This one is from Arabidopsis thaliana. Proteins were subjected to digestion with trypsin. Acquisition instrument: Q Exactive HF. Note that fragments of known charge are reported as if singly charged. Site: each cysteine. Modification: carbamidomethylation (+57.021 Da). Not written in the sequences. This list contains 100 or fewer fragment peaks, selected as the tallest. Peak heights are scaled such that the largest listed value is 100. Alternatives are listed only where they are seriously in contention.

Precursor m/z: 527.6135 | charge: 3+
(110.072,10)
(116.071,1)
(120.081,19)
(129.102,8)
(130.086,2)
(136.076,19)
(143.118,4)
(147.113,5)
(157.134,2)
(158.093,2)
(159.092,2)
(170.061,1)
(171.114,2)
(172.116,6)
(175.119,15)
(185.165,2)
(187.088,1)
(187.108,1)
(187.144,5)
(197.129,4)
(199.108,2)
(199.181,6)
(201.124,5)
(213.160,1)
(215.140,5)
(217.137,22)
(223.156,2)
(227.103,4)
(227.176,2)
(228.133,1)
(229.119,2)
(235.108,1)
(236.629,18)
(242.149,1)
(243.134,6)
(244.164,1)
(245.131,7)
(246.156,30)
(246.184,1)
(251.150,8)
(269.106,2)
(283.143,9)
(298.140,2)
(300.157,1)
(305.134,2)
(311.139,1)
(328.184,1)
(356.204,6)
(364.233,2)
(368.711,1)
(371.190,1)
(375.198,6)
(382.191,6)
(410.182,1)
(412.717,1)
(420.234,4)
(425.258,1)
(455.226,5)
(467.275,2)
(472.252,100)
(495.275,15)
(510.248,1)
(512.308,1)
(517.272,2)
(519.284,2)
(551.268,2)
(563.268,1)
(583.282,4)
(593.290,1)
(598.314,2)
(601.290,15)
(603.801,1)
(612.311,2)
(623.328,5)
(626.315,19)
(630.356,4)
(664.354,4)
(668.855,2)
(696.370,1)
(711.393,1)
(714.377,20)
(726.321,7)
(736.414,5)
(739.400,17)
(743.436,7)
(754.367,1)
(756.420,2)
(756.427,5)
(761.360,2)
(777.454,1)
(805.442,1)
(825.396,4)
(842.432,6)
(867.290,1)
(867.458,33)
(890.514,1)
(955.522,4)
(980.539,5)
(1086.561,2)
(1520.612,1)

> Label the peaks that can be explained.
110.072: H immonium | 158.093: y1-NH3 | 175.119: y1 | 199.108: internal-EP-CO | 199.181: internal-IL-CO | 215.140: internal-LE-CO | 217.137: a2 | 223.156: internal-LH-CO | 227.103: internal-EP | 227.176: internal-IL | 236.629: y4^2+ | 242.149: internal-IQ | 243.134: internal-LE | 245.131: b2 | 246.156: y2 | 251.150: internal-LH | 269.106: internal-HM | 298.140: internal-PEA | 364.233: internal-ILH | 371.190: internal-QLE | 375.198: y3 | 382.191: internal-LHM | 412.717: y7-H2O^2+ | 455.226: y4-NH3 | 472.252: y4 | 495.275: b4 | 510.248: internal-HMIQ | 583.282: y5-H2O | 601.290: y5 | 603.801: y10-NH3^2+ | 612.311: y10^2+ | 626.315: b5 | 668.855: y11^2+ | 696.370: y6-H2O | 714.377: y6 | 739.400: b6 | 842.432: y7 | 867.458: b7 | 955.522: y8 | 980.539: b8 | 1086.561: y9

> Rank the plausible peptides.
MILHMIQLEPEAR
Confidence: secure

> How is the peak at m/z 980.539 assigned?
The m/z 980.539 peak is b8, meaning the first 8 residues (MILHMIQL), charge 1+.

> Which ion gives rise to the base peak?
Ion y4 is the peak at m/z 472.252: the last 4 residues (PEAR), charge 1+.